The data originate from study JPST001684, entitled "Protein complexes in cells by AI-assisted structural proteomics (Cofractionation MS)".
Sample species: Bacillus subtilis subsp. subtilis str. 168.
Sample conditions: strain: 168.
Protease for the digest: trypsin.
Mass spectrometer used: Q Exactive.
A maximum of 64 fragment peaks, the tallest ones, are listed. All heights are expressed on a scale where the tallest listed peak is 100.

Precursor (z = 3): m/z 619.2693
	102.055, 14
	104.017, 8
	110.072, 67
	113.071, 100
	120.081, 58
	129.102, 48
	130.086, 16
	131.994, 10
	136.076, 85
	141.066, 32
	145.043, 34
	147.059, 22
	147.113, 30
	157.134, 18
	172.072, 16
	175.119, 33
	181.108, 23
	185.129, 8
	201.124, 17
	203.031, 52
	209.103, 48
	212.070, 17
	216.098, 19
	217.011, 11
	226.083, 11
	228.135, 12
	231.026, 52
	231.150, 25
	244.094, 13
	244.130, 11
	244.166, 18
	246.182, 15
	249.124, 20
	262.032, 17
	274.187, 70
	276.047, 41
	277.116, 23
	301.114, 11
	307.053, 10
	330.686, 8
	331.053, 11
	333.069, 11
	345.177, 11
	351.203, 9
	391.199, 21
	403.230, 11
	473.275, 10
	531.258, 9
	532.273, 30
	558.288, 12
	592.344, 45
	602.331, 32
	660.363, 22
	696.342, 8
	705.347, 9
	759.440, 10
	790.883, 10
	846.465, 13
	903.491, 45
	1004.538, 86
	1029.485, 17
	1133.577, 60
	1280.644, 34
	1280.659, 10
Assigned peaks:
  175.12 y1 +R
  391.20 y3 +ES
  345.18 y6++ +ALN
  1029.49 y10-H2O
  102.06 a1
Match: EMSQWM(+15.99)DTAAALNESR (tentative); alternatively EM(+15.99)SQWMDTAAALNESR (speculative)
The fragments leave the site open.